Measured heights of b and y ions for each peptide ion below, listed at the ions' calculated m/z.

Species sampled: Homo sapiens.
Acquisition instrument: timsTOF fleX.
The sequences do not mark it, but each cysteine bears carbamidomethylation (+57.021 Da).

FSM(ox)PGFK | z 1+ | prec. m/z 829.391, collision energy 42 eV
294.181	65 = y2
351.203	100 = y3
382.143	45 = b3
448.255	38 = y4
595.291	73 = y5
682.323	86 = y6
683.286	85 = b6

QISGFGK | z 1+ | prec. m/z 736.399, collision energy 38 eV
351.203	100 = y3
408.224	59 = y4
495.256	26 = y5
533.272	60 = b5
590.293	32 = b6

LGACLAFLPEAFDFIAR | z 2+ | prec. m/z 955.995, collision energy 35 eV
402.181	65 = b4
515.265	76 = b5
586.302	76 = b6
733.370	71 = b7
839.441	81 = y7
846.454	78 = b8
1065.536	98 = y9
1178.620	14 = y10
1325.689	100 = y11
1396.726	32 = y12

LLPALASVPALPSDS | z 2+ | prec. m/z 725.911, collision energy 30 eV
395.265	29 = b4
405.162	68 = y4
508.349	75 = b5
518.246	36 = y5
579.386	14 = b6
589.283	27 = y6
666.419	36 = b7
686.336	100 = y7
765.487	63 = b8
785.404	28 = y8
862.540	21 = b9
872.436	19 = y9
933.577	27 = b10
943.473	37 = y10
1046.661	23 = b11
1224.647	15 = y13

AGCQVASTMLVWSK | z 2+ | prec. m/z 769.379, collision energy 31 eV
234.145	40 = y2
289.096	69 = b3
420.224	100 = y3
516.224	50 = b5
519.293	64 = y4
587.261	59 = b6
674.293	57 = b7
775.340	19 = b8
906.381	23 = b9
951.497	40 = y8
1019.465	18 = b10
1022.534	48 = y9
1118.533	12 = b11
1121.602	36 = y10

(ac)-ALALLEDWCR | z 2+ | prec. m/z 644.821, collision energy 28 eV
227.139	53 = b2
298.176	69 = b3
335.150	75 = y2
411.260	78 = b4
521.229	54 = y3
524.344	50 = b5
653.387	25 = b6
765.298	72 = y5
768.414	18 = b7
878.383	88 = y6
954.493	19 = b8
991.467	100 = y7
1062.504	17 = y8

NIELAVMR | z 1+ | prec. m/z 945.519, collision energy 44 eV
357.177	67 = b3
470.261	78 = b4
541.298	100 = b5
589.349	65 = y5
831.476	68 = y7

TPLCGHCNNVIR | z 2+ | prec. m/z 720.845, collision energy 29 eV
288.203	71 = y2
529.244	29 = b5
666.303	36 = b6
775.388	60 = y6
912.447	12 = y7
969.468	100 = y8
1054.419	12 = b9
1129.499	60 = y9
1242.583	74 = y10

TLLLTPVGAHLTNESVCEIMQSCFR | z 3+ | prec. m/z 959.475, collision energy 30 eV
542.355	71 = b5
569.250	61 = y4
828.349	80 = y6
830.350	100 = y13++
941.433	70 = y7
1025.038	59 = b19++
1070.476	50 = y8
1090.558	35 = b20++
1168.035	65 = y20++
1217.725	71 = b12
1218.559	91 = y21++
1230.506	35 = y9
1275.101	99 = y22++
1331.643	84 = y23++
1351.653	80 = b24++
1547.843	38 = b15